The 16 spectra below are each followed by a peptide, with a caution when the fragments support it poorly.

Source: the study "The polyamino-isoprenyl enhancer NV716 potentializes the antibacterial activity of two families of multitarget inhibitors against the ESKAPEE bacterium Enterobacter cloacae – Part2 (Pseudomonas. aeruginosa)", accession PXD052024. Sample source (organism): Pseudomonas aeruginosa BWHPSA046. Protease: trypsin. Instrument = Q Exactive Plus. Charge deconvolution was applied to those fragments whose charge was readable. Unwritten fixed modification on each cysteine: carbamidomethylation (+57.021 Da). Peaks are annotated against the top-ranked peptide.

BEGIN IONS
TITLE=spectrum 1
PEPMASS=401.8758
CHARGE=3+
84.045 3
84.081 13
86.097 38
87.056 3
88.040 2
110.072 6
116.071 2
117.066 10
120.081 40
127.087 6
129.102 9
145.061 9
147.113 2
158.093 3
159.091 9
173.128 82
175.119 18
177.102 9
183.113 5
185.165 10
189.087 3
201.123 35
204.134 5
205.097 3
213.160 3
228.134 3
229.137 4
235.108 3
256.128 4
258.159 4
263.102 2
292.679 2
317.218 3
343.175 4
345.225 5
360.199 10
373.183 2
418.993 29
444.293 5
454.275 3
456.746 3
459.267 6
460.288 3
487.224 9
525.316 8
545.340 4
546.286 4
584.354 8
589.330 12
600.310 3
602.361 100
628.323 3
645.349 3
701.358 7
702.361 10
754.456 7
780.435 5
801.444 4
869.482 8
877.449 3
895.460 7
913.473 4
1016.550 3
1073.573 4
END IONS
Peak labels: no ion series assigned
Proposed sequence: no peptide assigned

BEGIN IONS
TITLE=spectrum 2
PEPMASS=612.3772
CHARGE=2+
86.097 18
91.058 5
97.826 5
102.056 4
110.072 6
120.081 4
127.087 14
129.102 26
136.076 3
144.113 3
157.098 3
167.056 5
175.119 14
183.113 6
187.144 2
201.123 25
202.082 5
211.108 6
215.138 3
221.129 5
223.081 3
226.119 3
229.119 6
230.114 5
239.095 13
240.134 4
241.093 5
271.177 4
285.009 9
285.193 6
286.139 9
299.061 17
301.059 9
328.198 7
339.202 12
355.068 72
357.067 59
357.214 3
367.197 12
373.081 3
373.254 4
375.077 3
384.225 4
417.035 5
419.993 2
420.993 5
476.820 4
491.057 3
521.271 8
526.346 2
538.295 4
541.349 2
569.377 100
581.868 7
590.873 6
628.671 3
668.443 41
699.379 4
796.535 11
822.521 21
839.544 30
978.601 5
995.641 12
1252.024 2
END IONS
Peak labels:
y1: 175.119
y3: 373.254
y5: 569.377
y5^2: 285.193
y6: 668.443
y7: 839.544
y9: 995.641
b2: 229.119
b3: 286.139
b6^2: 328.198
y7-NH3: 822.521
y9-NH3: 978.601
b2-H2O: 211.108
b4-H2O: 367.197
b5-H2O: 538.295
a1: 102.056
a2: 201.123
internal VG-CO: 129.102
internal VG: 157.098
internal VK(+43.01): 271.177
Proposed sequence: EVGVK(+43.01)VPVVVR, probability 0.90

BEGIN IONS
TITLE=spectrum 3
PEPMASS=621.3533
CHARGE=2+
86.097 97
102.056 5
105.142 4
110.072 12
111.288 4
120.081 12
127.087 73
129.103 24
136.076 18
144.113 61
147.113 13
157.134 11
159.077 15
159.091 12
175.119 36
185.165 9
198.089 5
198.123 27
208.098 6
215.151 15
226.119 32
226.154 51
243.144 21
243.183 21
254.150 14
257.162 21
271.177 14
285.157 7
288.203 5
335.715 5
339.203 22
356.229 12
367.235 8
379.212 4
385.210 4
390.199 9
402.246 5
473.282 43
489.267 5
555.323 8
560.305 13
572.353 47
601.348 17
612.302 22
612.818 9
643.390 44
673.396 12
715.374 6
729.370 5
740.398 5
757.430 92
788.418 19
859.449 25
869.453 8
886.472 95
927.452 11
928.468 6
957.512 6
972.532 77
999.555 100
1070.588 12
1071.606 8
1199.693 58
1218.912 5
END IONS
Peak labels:
y1: 175.119
y2: 288.203
y3: 402.246
y4: 473.282
y5: 572.353
y6: 643.390
y7: 757.430
y7^2: 379.212
y8: 886.472
y9: 999.555
y10: 1070.588
b2: 243.144
b3: 356.229
b7^2: 385.210
y2-NH3: 271.177
y5-NH3: 555.323
y7-NH3: 740.398
y8-NH3: 869.453
b2-NH3: 226.119
b3-NH3: 339.203
a1: 144.113
a2: 215.151
internal NAV: 285.157
immonium L/I: 86.097
immonium E: 102.056
Proposed sequence: K(+43.01)ALENAVANLR, probability 0.50; or (+43.01)-KALENAVANLR, probability 0.40
The doubt is over which residue is modified.

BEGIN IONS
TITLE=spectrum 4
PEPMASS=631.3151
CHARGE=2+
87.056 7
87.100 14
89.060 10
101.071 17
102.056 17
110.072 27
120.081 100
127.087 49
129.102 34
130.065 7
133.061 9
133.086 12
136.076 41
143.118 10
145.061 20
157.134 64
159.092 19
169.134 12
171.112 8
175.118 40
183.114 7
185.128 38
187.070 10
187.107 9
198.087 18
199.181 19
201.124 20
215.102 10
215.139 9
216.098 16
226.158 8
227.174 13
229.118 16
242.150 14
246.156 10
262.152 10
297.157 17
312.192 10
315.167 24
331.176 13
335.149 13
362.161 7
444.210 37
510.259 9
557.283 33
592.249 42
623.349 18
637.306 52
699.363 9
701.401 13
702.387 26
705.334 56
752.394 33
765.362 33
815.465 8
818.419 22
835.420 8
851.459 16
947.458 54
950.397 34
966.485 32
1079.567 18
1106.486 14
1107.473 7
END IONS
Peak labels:
y1: 175.118
y2: 335.149
y5: 592.249
y6: 705.334
y7: 818.419
y8: 947.458
b2: 216.098
b3: 315.167
b4: 444.210
b2-H2O: 198.087
b3-H2O: 297.157
a1: 87.056
internal LGA: 242.150
immonium E: 102.056
Proposed sequence: (+43.01)-ATVEILGAECR, probability 0.85

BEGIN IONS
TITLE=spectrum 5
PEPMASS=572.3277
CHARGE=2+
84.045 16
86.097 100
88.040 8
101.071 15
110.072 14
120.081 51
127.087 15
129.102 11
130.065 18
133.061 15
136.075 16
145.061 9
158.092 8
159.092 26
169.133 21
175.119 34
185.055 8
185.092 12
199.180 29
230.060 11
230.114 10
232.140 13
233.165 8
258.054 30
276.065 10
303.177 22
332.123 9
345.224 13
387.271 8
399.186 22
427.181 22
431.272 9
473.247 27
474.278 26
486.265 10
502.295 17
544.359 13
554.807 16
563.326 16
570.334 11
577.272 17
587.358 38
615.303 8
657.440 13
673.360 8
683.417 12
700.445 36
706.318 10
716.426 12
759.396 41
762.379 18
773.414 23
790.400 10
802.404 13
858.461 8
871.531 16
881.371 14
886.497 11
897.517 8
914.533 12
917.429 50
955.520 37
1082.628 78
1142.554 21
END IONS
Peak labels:
y1: 175.119
y2: 232.140
y3: 303.177
y4: 474.278
y5: 587.358
y6: 700.445
y8: 914.533
b2: 230.114
y1-NH3: 158.092
y5-NH3: 570.334
y6-NH3: 683.417
y8-NH3: 897.517
b4-NH3: 427.181
a1: 101.071
precursor-H2O^2: 563.326
immonium Q-NH3: 84.045
immonium L/I: 86.097
immonium D: 88.040
Proposed sequence: QTDVLLK(+43.01)AGR, probability 0.90

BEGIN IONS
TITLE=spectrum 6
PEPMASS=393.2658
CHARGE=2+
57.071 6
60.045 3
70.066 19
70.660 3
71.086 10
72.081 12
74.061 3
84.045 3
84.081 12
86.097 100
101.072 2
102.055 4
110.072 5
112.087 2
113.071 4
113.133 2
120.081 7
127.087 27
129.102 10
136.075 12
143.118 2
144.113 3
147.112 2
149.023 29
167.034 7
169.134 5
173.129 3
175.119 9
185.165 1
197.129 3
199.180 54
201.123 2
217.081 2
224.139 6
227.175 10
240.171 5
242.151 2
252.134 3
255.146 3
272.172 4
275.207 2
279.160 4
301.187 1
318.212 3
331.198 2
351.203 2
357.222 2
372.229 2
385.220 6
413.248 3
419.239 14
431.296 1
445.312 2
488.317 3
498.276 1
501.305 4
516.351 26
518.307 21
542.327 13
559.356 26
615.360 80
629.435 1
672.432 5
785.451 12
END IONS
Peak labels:
y1: 147.112
y2: 318.212
y3: 431.296
y4: 488.317
y5: 559.356
y6: 672.432
b2: 227.175
y1-H2O: 129.102
y2-NH3: 301.187
y5-NH3: 542.327
a2: 199.180
internal IAG: 242.151
internal AGLK(+43.01): 413.248
immonium K-NH3: 84.081
immonium L/I: 86.097
Proposed sequence: LIAGLK(+43.01)K, probability 0.75

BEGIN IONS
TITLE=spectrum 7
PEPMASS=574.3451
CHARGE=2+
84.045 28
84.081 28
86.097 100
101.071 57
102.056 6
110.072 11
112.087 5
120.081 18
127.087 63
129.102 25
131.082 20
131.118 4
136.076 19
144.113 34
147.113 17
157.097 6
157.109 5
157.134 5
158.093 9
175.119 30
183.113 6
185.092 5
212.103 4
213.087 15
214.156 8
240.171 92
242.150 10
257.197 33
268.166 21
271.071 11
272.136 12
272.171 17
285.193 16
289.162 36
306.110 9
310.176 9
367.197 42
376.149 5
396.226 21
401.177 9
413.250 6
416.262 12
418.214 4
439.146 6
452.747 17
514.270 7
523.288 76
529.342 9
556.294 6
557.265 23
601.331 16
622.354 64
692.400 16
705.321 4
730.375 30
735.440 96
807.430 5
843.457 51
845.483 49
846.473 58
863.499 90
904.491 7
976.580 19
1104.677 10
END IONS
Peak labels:
y1: 147.113
y2: 310.176
y3: 367.197
y5: 523.288
y6: 622.354
y7: 735.440
y8: 863.499
y9: 976.580
b2: 285.193
b3: 413.250
y1-H2O: 129.102
y8-NH3: 846.473
b2-NH3: 268.166
b3-NH3: 396.226
a1: 144.113
a2: 257.197
internal VG: 157.097
internal LQ-CO: 214.156
internal LQ: 242.150
immonium Q-NH3: 84.045
immonium K-NH3: 84.081
immonium L/I: 86.097
immonium Q: 101.071
immonium Y: 136.076
Proposed sequence: K(+43.01)LQLVGVGYK, probability 0.90

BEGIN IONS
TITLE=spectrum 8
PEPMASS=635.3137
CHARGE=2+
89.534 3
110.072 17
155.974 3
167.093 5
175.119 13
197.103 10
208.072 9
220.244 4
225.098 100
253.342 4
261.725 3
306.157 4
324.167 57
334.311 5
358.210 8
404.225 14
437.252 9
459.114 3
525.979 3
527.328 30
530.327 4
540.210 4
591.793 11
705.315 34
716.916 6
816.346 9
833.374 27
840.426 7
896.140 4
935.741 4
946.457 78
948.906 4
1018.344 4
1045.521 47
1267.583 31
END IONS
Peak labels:
y1: 175.119
y3: 404.225
y6: 705.315
y7: 833.374
y8: 946.457
y9: 1045.521
y10^2: 591.793
b2: 225.098
b3: 324.167
b4: 437.252
y7-NH3: 816.346
b3-H2O: 306.157
a2: 197.103
immonium H: 110.072
Proposed sequence: SHVLQGEDQTR, probability 0.99

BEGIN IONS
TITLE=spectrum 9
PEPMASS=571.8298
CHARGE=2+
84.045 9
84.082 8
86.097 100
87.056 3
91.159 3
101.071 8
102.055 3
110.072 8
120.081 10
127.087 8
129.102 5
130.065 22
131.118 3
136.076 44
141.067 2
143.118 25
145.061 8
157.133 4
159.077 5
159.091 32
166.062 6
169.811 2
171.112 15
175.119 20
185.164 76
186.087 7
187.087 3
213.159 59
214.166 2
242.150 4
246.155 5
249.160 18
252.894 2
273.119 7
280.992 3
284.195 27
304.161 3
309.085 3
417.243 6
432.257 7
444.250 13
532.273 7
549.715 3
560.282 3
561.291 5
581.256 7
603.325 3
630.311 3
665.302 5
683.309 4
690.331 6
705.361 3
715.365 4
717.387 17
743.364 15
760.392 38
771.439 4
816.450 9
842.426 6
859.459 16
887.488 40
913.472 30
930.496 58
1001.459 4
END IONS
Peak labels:
y1: 175.119
y2: 304.161
y3: 417.243
y4: 532.273
y6: 760.392
y7: 859.459
y8: 930.496
b2: 213.159
b3: 284.195
y6-NH3: 743.364
y7-NH3: 842.426
y8-NH3: 913.472
a2: 185.164
internal VA-CO: 143.118
internal VA: 171.112
immonium E-H2O: 84.045
immonium L/I: 86.097
immonium E: 102.055
Proposed sequence: IVAVGK(+43.01)DIER, probability 0.90

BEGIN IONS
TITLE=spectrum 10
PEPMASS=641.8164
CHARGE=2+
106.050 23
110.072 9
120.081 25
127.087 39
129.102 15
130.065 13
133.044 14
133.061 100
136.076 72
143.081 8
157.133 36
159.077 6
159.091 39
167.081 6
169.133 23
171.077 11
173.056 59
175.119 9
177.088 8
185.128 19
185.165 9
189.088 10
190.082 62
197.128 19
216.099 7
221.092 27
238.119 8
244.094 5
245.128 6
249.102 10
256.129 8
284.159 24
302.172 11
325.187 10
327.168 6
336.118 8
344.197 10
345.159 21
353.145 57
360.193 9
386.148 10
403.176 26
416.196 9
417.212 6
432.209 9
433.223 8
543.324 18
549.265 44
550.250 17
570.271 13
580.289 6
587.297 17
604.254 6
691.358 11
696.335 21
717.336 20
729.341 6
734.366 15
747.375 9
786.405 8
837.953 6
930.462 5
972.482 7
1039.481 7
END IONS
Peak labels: no ion series assigned
Proposed sequence: unidentified

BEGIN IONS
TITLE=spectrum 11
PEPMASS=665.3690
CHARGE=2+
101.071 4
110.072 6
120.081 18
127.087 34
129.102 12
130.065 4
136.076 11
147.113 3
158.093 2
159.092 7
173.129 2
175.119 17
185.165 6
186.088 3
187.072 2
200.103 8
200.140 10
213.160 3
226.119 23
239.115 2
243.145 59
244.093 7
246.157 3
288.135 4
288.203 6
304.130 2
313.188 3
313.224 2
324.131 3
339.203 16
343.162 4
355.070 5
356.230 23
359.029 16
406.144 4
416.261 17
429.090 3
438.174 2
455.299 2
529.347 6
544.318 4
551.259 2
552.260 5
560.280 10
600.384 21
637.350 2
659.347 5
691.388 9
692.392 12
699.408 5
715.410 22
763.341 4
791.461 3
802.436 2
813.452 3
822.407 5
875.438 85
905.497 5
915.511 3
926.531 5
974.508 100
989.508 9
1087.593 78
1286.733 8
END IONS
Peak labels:
y1: 175.119
y2: 288.203
y4: 416.261
y5: 529.347
y6: 600.384
y7: 715.410
y8: 875.438
y9: 974.508
y10: 1087.593
b2: 243.145
b3: 356.230
b4: 455.299
y1-NH3: 158.093
b2-NH3: 226.119
b3-NH3: 339.203
internal IV-CO: 185.165
internal DA: 187.072
internal IV: 213.160
internal ALGA: 313.188
Proposed sequence: AK(+43.01)IVCDALGALR, probability 0.85

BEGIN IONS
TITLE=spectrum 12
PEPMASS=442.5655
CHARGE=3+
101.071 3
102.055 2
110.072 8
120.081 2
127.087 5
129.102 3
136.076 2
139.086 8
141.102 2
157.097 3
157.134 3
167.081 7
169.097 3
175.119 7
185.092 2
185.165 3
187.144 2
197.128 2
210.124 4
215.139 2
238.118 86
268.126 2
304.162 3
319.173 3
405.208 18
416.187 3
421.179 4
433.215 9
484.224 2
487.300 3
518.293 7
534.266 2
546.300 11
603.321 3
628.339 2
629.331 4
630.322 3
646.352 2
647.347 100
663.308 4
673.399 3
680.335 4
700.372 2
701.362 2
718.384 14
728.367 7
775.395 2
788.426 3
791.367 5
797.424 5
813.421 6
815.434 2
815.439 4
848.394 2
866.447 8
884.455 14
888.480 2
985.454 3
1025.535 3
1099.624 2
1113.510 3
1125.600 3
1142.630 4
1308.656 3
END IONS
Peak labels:
y1: 175.119
y2: 304.162
y3: 405.208
y4: 518.293
y5: 646.352
y6: 775.395
y7: 888.480
y8: 1025.535
b5: 680.335
y5-H2O: 628.339
y5-NH3: 629.331
b3-NH3: 421.179
b4-NH3: 534.266
b5-NH3: 663.308
b6-NH3: 791.367
immonium Q: 101.071
immonium E: 102.055
immonium H: 110.072
Proposed sequence: K(+43.01)EHLEQITER, probability 0.80; or (+43.01)-KEHLEQITER, probability 0.05
The doubt is over which residue is modified.

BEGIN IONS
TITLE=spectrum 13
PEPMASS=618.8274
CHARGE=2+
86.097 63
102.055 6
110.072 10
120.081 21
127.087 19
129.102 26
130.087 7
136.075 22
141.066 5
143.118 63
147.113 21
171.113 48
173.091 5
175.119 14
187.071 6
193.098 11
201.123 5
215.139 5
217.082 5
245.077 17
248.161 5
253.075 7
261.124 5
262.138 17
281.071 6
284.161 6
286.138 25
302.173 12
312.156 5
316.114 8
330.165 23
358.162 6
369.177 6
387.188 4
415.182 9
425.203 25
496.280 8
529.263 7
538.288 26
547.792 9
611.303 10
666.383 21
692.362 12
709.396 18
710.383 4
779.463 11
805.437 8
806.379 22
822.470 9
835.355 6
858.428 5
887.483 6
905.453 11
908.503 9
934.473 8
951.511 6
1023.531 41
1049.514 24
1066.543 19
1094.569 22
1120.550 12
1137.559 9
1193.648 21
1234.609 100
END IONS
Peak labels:
y1: 147.113
y2: 262.138
y3: 425.203
y4: 538.288
y5: 709.396
y6: 822.470
y7: 951.511
y8: 1066.543
y9: 1137.559
b2: 171.113
b3: 286.138
b4: 415.182
y1-H2O: 129.102
y1-NH3: 130.087
y5-NH3: 692.362
y6-NH3: 805.437
y7-NH3: 934.473
y8-NH3: 1049.514
y9-NH3: 1120.550
a2: 143.118
a4: 387.188
internal AD: 187.071
internal DE-CO: 217.082
internal DE: 245.077
internal ADE: 316.114
internal DEI: 358.162
internal DEIK(+43.01): 529.263
immonium L/I: 86.097
immonium E: 102.055
immonium Y: 136.075
Proposed sequence: VADEIK(+43.01)IYDK, probability 0.90

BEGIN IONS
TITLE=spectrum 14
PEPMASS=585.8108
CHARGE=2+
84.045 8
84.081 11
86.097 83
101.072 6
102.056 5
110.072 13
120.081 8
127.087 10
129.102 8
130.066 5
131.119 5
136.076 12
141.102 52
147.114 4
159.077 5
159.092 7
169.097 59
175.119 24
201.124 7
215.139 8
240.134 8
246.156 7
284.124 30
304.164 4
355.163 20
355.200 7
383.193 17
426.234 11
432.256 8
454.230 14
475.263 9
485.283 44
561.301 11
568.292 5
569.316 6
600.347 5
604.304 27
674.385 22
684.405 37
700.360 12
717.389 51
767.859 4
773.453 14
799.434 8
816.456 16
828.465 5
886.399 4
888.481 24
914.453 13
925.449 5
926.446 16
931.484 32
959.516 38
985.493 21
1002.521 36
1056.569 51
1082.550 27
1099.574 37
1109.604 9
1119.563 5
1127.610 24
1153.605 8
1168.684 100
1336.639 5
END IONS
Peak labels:
y1: 175.119
y2: 304.164
y3: 475.263
y4: 604.304
y5: 717.389
y6: 816.456
y7: 931.484
y8: 1002.521
y9: 1099.574
b2: 169.097
b3: 240.134
b4: 355.163
b5: 454.230
y5-NH3: 700.360
y6-NH3: 799.434
y7-NH3: 914.453
y8-NH3: 985.493
y9-NH3: 1082.550
a2: 141.102
a5: 426.234
internal PAD: 284.124
internal PADV: 383.193
immonium E-H2O: 84.045
immonium L/I: 86.097
immonium E: 102.056
Proposed sequence: APADVIEK(+43.01)ER, probability 0.90

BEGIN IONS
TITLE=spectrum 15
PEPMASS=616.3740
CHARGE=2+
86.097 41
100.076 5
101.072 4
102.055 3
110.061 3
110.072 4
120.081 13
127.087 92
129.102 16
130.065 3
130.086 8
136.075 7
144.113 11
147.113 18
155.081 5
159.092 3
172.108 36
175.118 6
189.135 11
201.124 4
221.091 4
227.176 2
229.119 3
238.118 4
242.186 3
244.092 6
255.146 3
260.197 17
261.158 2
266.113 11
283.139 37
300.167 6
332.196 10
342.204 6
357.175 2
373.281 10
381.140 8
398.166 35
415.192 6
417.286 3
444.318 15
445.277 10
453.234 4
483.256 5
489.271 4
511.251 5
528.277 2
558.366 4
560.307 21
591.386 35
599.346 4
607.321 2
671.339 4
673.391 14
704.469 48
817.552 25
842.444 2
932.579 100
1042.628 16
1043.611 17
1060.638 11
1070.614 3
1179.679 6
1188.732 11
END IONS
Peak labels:
y1: 147.113
y2: 260.197
y3: 373.281
y4: 444.318
y5: 591.386
y6: 704.469
y7: 817.552
y8: 932.579
y9: 1060.638
b2: 300.167
b3: 415.192
b4: 528.277
y1-H2O: 129.102
y1-NH3: 130.086
y2-H2O: 242.186
y9-H2O: 1042.628
y9-NH3: 1043.611
b2-NH3: 283.139
b3-NH3: 398.166
b4-NH3: 511.251
b7-NH3: 842.444
a1: 144.113
internal DI-CO: 201.124
internal II: 227.176
internal DI: 229.119
internal QD: 244.092
internal IF: 261.158
internal IFA: 332.196
internal DII: 342.204
internal QDI: 357.175
internal IIFA: 445.277
internal DIIF: 489.271
immonium L/I: 86.097
immonium Q: 101.072
immonium F: 120.081
Proposed sequence: K(+43.01)QDIIFALLK, probability 0.85

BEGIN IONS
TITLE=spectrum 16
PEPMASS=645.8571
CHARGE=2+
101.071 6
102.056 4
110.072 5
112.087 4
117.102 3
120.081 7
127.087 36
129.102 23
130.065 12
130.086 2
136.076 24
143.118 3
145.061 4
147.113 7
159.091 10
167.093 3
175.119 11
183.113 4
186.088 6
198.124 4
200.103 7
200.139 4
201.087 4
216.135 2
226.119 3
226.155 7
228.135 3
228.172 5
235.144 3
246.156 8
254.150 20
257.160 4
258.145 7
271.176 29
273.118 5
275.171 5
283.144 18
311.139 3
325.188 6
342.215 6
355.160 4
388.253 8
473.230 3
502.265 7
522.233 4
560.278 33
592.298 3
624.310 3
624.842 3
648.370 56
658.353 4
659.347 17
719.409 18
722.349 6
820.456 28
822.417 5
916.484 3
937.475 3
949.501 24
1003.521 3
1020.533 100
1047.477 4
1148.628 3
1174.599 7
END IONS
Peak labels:
y1: 147.113
y2: 275.171
y3: 388.253
y5: 648.370
y6: 719.409
y7: 820.456
y8: 949.501
y9: 1020.533
b2: 271.176
b3: 342.215
y1-H2O: 129.102
y1-NH3: 130.086
y2-H2O: 257.160
y2-NH3: 258.145
y9-NH3: 1003.521
y9-NH3^2: 502.265
y10-NH3: 1174.599
b2-NH3: 254.150
b3-NH3: 325.188
internal AE: 201.087
immonium Q: 101.071
immonium E: 102.056
immonium Y: 136.076
Proposed sequence: VK(+43.01)AETAPYLQK, probability 0.90